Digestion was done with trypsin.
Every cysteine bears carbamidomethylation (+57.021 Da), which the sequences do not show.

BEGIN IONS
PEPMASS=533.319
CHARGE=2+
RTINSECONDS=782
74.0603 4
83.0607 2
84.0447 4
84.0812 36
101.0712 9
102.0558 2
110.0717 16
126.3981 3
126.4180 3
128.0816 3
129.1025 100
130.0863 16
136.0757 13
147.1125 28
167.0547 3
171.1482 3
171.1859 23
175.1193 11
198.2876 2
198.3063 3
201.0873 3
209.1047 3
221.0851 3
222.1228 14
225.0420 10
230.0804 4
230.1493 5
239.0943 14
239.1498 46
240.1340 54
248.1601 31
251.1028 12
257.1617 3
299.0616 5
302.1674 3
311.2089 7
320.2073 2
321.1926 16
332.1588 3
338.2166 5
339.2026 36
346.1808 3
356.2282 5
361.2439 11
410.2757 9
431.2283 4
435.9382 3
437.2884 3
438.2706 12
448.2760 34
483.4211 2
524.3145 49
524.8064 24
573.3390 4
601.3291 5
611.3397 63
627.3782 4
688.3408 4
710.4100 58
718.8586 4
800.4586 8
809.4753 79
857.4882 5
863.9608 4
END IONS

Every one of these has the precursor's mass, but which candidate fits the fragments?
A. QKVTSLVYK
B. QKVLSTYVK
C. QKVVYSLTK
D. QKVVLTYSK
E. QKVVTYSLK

C, peptide QKVVYSLTK. For the b and y ions, the match counts are 5 for A, 5 for B, 9 for C, 6 for D and 6 for E.

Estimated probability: 0.99
What each peak is: immonium T at 74.0603, immonium Q-NH3 at 84.0447, immonium K-NH3 at 84.0812, a1 at 101.0712, y1-H2O at 129.1025, y1-NH3 at 130.0863, immonium Y at 136.0757, y1 at 147.1125, y2-H2O at 230.1493, b2-H2O at 239.1498, b2-NH3 at 240.1340, y2 at 248.1601, internal-YS at 251.1028, b2 at 257.1617, b3-H2O at 338.2166, b3-NH3 at 339.2026, b3 at 356.2282, y3 at 361.2439, b4-H2O at 437.2884, b4-NH3 at 438.2706, y4 at 448.2760, precursor-H2O^2+ at 524.3145, precursor-NH3^2+ at 524.8064, b5-NH3 at 601.3291, y5 at 611.3397, y6 at 710.4100, b7-H2O at 800.4586, y7 at 809.4753